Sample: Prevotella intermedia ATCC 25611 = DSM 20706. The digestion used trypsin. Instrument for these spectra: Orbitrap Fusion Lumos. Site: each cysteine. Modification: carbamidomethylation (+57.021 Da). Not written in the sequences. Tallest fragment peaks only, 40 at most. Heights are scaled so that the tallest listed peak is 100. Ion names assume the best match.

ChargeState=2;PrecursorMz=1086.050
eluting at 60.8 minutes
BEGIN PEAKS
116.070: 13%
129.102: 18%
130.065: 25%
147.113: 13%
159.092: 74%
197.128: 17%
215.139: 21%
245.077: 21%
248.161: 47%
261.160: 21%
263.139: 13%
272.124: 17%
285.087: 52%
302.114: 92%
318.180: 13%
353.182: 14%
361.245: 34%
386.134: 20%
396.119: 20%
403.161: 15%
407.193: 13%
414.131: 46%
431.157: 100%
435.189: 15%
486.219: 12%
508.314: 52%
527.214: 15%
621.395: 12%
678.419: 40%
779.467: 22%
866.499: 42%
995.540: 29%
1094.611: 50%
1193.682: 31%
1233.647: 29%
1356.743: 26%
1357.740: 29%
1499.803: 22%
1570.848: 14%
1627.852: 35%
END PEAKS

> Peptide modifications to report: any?
Yes. Modification entry: methylation on E7.

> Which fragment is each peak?
147.11 y1
248.16 y2
361.25 y3
508.31 y4
621.40 y5
678.42 y6
779.47 y7
866.50 y8
995.54 y9
1094.61 y10
1193.68 y11
1356.74 y12
1499.80 y13
1570.85 y14
1627.85 y15
302.11 b2
431.16 b3
129.10 y1-H2O
403.16 a3
197.13 internal LT-H2O
215.14 internal LT
245.08 internal DE
261.16 internal LF
263.14 internal YV
272.12 internal GAE(me)
318.18 internal GLF
435.19 internal GAE(me)Y
159.09 immonium W
1357.74 y12 isotope

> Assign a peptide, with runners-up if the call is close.
1. WDEIGAE(me)YVVESTGLFLTK - 90%

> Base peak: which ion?
m/z 431.157 is identified as b3, representing the first 3 residues (WDE), charge 1+.